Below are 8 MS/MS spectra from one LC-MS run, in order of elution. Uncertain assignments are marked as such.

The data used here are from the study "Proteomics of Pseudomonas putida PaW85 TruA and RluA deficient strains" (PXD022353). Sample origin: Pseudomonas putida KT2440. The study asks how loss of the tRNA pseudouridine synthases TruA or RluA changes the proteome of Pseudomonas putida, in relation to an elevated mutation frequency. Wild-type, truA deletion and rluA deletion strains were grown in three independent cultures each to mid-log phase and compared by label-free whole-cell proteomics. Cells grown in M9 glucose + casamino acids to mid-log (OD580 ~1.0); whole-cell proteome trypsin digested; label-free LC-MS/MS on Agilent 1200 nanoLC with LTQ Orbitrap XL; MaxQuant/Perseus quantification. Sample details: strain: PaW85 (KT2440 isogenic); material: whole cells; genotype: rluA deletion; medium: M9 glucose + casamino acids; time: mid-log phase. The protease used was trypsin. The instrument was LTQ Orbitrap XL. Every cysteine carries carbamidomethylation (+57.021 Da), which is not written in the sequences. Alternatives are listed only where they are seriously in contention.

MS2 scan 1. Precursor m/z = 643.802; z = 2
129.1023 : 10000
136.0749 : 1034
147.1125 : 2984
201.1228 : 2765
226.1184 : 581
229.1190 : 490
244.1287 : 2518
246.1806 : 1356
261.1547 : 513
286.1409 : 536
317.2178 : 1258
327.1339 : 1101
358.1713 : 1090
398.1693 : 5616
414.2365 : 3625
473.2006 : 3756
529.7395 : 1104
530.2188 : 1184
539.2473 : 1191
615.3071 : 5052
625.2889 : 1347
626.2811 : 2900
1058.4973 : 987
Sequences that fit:
1. VEGYRNFCNK | leaning
Observed mass: 1285.589 Da
What each peak is: {"y1-H2O+": 129.1023, "immonium Y": 136.0749, "y1+": 147.1125, "a2+": 201.1228, "b2+": 229.1190, "y2-NH3+": 244.1287, "y2+": 261.1547, "b3+": 286.1409, "y8++": 529.7395, "y8+": 1058.4973}

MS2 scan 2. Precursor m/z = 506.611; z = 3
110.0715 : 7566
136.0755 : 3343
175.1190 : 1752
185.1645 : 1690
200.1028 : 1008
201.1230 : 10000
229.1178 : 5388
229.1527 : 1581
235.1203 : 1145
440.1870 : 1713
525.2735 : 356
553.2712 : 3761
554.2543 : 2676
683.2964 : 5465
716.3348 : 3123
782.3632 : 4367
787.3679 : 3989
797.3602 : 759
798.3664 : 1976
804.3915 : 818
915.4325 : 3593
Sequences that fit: unknown
Observed mass: 1516.811 Da

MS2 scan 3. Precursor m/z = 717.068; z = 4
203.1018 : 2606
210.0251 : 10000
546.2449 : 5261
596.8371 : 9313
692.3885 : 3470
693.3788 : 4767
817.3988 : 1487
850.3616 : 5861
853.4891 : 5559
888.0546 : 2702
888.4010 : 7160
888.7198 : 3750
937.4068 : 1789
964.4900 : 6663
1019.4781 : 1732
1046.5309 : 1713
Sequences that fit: unidentified
Observed mass: 2864.243 Da

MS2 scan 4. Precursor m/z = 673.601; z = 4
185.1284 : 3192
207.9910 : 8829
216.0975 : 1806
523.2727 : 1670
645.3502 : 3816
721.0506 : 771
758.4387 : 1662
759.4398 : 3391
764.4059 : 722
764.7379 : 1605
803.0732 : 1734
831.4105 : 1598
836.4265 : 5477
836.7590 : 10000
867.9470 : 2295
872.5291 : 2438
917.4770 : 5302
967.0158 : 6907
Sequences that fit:
1. ALTDMNIVVAERVPLHTGHNPHNR | fairly confident
Mods: none
Calculated mass: 2690.3823 Da
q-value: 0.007
Species: Pseudomonas putida
Observed mass: 2690.375 Da
Order not shown by the fragments: A1-L2, T3-D4, M5-I7, A10-N20, P21-R24
What each peak is: {"b2+": 185.1284, "y4+": 523.2727, "y20+++": 764.4059, "y20+++ isotope": 764.7379, "y22+++": 836.4265, "y22+++ isotope": 836.7590, "y15++": 867.9470, "y16++": 917.4770, "y17++": 967.0158}

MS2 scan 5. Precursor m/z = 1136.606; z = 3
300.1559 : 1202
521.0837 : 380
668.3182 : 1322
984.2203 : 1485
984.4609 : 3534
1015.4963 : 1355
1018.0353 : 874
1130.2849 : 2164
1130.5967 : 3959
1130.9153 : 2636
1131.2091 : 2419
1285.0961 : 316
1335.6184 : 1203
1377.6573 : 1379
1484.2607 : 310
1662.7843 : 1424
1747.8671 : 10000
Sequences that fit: unknown
Observed mass: 3406.796 Da

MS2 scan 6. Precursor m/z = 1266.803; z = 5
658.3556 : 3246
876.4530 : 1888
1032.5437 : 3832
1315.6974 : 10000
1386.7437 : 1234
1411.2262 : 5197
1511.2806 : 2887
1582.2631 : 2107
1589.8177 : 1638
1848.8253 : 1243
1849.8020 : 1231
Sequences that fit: unidentified
Observed mass: 6328.979 Da

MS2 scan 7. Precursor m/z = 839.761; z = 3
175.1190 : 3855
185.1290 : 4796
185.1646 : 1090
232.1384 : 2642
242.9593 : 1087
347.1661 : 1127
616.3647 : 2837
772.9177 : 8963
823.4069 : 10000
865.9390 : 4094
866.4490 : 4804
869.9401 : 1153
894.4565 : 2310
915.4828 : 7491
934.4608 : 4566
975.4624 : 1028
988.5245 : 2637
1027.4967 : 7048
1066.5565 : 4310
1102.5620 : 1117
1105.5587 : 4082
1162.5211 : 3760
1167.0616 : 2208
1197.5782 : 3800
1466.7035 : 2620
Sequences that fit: unidentified
Observed mass: 2516.261 Da

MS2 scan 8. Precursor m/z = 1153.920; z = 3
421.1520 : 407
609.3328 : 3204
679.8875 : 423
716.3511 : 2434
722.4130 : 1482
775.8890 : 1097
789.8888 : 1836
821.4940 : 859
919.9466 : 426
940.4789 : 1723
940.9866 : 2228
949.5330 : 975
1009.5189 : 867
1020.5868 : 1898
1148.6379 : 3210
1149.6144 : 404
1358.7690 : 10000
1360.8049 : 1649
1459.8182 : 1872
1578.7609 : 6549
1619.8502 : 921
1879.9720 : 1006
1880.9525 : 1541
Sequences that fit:
1. LSNEVM[Oxidation]HAIHDLGFPYCTPIQAQVLGYTLR | fairly confident
Mods: oxidation on M6
Calculated mass: 3458.7115 Da
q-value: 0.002
Species: Pseudomonas putida
Observed mass: 3458.738 Da
Order not shown by the fragments: L1-F14, P15-Y16, P19-I20, G26-R30
What each peak is: {"int PYC": 421.1520, "y5+": 609.3328, "y12++": 679.8875, "y6+": 722.4130, "y7+": 821.4940, "y16++": 940.4789, "y16++ isotope": 940.9866, "y8+": 949.5330, "y9+": 1020.5868, "y10+": 1148.6379, "y12+": 1358.7690, "y13+": 1459.8182, "y14+": 1619.8502, "y16+": 1879.9720}